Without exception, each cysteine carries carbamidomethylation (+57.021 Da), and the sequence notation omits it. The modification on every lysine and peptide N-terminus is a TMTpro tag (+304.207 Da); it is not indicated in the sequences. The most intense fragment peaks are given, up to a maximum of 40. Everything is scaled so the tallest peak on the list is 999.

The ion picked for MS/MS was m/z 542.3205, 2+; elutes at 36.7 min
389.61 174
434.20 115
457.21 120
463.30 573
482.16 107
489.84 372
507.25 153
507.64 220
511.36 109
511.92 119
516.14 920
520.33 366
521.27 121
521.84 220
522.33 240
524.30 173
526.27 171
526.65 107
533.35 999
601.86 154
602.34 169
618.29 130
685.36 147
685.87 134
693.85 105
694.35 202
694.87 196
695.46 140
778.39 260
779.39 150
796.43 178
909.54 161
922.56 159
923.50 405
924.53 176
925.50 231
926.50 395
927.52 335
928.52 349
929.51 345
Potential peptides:
* TTSTTIR [near certain, 98%]
PTMs: only the fixed ones; Molecular formula: C39[13C]7H83N11[15N]2O16; Monoisotopic mass: 1082.6256 Da; Error: +0.8 ppm; Backbone bonds with an ion: 3 of 6; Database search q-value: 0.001; Organism: Streptomyces formicae; Measured neutral mass: 1082.626 Da
Fragment annotation:
389.61 174 ?
434.20 115 ?
457.21 120 ?
463.30 573 ?
482.16 107 ?
489.84 372 ?
507.25 153 b2
507.64 220 ?
511.36 109 ?
511.92 119 ?
516.14 920 ?
520.33 366 ?
521.27 121 ?
521.84 220 ?
522.33 240 ?
524.30 173 ?
526.27 171 ?
526.65 107 ?
533.35 999 prec-H2O²⁺
601.86 154 ?
602.34 169 ?
618.29 130 ?
685.36 147 ?
685.87 134 ?
693.85 105 ?
694.35 202 ?
694.87 196 ?
695.46 140 ?
778.39 260 b5-H2O
779.39 150 b5-H2O 13C
796.43 178 b5
909.54 161 b6
922.56 159 ?
923.50 405 ?
924.53 176 ?
925.50 231 ?
926.50 395 ?
927.52 335 ?
928.52 349 ?
929.51 345 ?

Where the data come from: Sample organism: Streptomyces formicae. enzyme=trypsin. Precursors were fragmented using CID; instrument: Orbitrap Eclipse. Fragments were measured at unit resolution, so match them within 0.5 m/z.